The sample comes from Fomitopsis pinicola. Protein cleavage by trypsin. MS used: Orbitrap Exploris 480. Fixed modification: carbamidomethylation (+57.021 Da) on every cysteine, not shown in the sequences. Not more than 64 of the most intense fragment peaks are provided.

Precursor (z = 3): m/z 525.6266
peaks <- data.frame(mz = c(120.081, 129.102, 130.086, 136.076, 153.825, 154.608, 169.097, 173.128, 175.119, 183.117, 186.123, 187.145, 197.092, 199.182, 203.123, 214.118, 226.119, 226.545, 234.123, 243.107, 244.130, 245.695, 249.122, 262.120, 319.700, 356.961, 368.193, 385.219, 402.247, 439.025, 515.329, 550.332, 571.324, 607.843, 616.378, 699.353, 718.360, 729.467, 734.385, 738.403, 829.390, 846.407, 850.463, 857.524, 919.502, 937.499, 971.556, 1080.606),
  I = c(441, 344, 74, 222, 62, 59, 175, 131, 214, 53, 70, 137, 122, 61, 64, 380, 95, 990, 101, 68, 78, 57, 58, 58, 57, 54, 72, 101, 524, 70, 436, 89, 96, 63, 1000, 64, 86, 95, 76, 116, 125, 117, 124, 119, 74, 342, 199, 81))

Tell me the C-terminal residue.
R = arginine.

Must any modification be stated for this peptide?
No reportable modification.

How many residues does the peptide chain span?
Number of residues: 14.

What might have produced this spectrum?
VNFDKNQITLGGLR
Estimated confidence: very high, 99%
Other candidates: none found

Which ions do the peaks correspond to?
immonium F (120.081); y1 (175.119); a2 (186.123); b2-NH3 (197.092); b2 (214.118); NF-CO internal (234.123); NQ internal (243.107); DK internal (244.130); NF internal (262.120); y4-NH3 (385.219); y4 (402.247); y5 (515.329); y10 2+ (550.332); y11 2+ (607.843); y6 (616.378); b6 (718.360); y7 (729.467); y13 2+ (738.403); b7-NH3 (829.390); b7 (846.407); y8 (857.524); y9 (971.556)

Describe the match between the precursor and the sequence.
Using the theoretical m/z of 525.6265, one obtains an error of +0.2 ppm.

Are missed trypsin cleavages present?
1: after K5.

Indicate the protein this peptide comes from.
glutamine--fructose-6-phosphate transaminase (isomerizing) (DAEQUDRAFT_763361, A0A165SEB3, Daedalea quercina), residues 352 to 365; it is shared, with other genes numbering 1.

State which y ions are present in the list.
y1, y4, y5, y6, y7, y8, y9, y10, y11 and y13.